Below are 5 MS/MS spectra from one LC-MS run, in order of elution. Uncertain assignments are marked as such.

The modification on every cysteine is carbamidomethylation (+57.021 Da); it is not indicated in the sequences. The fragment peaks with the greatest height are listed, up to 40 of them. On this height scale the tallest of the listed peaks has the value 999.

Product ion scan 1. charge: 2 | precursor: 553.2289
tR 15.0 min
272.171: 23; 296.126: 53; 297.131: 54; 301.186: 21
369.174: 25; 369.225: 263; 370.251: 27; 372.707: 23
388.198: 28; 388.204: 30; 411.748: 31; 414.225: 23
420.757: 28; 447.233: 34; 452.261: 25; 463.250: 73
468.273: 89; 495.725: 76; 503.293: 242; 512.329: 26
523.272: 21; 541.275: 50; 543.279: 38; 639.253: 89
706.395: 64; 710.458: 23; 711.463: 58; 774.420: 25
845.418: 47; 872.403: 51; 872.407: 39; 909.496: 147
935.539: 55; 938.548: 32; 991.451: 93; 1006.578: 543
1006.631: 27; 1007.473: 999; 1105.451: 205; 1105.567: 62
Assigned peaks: y2 (272.171) | y3 (369.225) | y6++ (388.198) | y4-H3PO4 (452.261) | b5-H3PO4 (639.253) | precursor (1105.451)
Match: Y(+79.97)SPKT(+79.97)PPR (tentative); else YS(+79.97)PKT(+79.97)PPR (tentative)

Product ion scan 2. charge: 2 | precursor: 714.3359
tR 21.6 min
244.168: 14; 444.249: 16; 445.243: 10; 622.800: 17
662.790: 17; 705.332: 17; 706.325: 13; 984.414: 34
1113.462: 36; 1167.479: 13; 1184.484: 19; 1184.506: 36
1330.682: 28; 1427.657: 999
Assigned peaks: y2 (244.168) | y4 (444.249) | b7 (984.414) | b8 (1113.462) | b9 (1184.506) | b9-NH3 (1167.479) | precursor-H2O++ (705.332) | precursor (1427.657)
Match: LNEY(+79.97)RLDEAPK (good)
Intensity explained: 92%
Protein's organism: Homo sapiens
Order not fixed by the main ion series: L1-D7, P10-K11

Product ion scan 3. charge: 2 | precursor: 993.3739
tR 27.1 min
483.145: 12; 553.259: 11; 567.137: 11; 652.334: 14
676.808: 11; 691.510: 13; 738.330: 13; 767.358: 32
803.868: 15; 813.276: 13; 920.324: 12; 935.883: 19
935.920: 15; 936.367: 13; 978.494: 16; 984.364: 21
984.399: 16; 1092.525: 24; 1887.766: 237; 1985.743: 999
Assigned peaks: y4 (553.259) | y5 (652.334) | y6 (767.358) | y9 (1092.525) | y15++ (936.367) | b16++ (920.324) | y14-H3PO4++ (803.868) | precursor-H2O++ (984.364) | precursor (1985.743)
Match: GGS(+79.97)DDS(+79.97)SKDPIDVNYEK (tentative); else GGS(+79.97)DDSS(+79.97)KDPIDVNYEK (tentative)
Protein's organism: Homo sapiens

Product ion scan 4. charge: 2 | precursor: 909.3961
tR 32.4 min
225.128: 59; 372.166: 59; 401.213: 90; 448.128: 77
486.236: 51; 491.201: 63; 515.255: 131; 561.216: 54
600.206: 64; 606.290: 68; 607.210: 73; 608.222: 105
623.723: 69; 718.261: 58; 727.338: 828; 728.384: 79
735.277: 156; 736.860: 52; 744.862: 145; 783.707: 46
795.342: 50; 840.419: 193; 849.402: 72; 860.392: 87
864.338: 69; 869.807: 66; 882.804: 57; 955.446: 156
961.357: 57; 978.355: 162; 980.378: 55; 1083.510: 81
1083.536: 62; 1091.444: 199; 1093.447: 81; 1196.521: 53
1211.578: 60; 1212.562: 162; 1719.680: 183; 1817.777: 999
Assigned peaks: y3 (401.213) | y4 (515.255) | y6 (727.338) | y7 (840.419) | y8 (955.446) | y9 (1083.510) | y10 (1211.578) | y10++ (606.290) | b4 (607.210) | b5 (735.277) | b7 (978.355) | b8 (1091.444) | b5-NH3 (718.261) | precursor-H3PO4++ (860.392) | precursor (1817.777)
Match: Y(+79.97)SYLQQDLPDNPER (good)
Intensity explained: 64%
Protein's organism: Homo sapiens
Order not fixed by the main ion series: Y1-L4, P9-D10, P12-R14

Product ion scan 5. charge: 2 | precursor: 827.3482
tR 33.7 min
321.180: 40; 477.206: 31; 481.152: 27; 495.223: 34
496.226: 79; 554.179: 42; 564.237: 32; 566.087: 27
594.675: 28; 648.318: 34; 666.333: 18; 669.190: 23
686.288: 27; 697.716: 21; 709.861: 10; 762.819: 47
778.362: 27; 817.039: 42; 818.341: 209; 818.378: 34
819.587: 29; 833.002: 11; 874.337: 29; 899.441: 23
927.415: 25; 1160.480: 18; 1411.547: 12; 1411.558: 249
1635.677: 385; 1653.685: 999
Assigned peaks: y3 (321.180) | y6 (874.337) | y11 (1411.558) | y12++ (762.819) | b4 (495.223) | b8 (927.415) | b4-H2O (477.206) | precursor-H3PO4++ (778.362) | precursor-H2O++ (818.341) | precursor (1653.685)
Match: EIHDGLDFY(+79.97)YSSK (tentative); else EIHDGLDFYY(+79.97)SSK (tentative)
Protein's organism: Homo sapiens

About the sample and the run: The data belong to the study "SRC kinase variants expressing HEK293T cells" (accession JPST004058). Biological source: Homo sapiens. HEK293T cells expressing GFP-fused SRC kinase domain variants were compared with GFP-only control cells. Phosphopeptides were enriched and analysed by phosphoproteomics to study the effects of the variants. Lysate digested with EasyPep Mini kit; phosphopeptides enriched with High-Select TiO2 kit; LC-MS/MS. Sample details: strain: HEK293T; material: cell lysate; extract: TiO2 phosphopeptide enrichment. Digestion of the proteins employed trypsin.